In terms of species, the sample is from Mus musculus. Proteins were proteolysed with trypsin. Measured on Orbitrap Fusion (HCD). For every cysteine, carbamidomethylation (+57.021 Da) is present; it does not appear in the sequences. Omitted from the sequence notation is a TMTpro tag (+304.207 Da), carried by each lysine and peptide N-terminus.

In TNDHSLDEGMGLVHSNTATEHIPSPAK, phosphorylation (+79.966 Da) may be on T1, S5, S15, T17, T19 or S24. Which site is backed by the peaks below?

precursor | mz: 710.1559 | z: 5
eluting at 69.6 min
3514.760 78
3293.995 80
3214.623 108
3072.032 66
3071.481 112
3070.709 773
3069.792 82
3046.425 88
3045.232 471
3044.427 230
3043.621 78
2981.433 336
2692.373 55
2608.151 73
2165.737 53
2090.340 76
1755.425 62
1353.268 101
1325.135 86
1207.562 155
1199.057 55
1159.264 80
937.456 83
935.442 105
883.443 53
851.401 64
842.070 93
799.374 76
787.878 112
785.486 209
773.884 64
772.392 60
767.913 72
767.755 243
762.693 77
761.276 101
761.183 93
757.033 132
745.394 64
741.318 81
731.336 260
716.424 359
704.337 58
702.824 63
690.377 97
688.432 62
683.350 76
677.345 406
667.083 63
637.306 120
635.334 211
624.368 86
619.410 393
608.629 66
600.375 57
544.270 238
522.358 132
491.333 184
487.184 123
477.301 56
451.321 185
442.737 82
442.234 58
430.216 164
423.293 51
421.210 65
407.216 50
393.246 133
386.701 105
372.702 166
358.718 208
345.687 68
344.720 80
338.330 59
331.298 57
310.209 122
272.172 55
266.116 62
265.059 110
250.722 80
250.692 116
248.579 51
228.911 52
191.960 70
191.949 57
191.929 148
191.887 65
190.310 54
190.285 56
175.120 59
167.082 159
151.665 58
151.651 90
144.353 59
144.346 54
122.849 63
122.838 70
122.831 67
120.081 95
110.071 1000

Modified at S24: TNDHSLDEGMGLVHSNTATEHIPS(+79.97)PAK. Judged by y5^2 at 442.234 and b20^2 at 1207.562, the fit is to S24 and not to T19. The fragment evidence, y5^2 at 442.234 and b20^2 at 1207.562, agrees with S24 but not with T17. y5^2 at 442.234 and b20^2 at 1207.562 can be explained by S24 but not by S15.

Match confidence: firm
Fragment assignments:
| m/z | ion |
|---|---|
| 451.32 | y1 |
| 522.36 | y2 |
| 619.41 | y3 |
| 310.21 | y3^2 |
| 442.23 | y5^2 |
| 937.46 | y14^2 |
| 635.33 | b3 |
| 772.39 | b4 |
| 386.70 | b4^2 |
| 430.22 | b5^2 |
| 544.27 | b7^2 |
| 637.31 | b9^2 |
| 702.82 | b10^2 |
| 731.34 | b11^2 |
| 787.88 | b12^2 |
| 1207.56 | b20^2 |
| 688.43 | y4-H3PO4 |
| 344.72 | y4-H3PO4^2 |
| 785.49 | y5-H3PO4 |
| 393.25 | y5-H3PO4^2 |
| 421.21 | b5-H2O^2 |
| 1199.06 | b20-NH3^2 |
| 110.07 | imm H |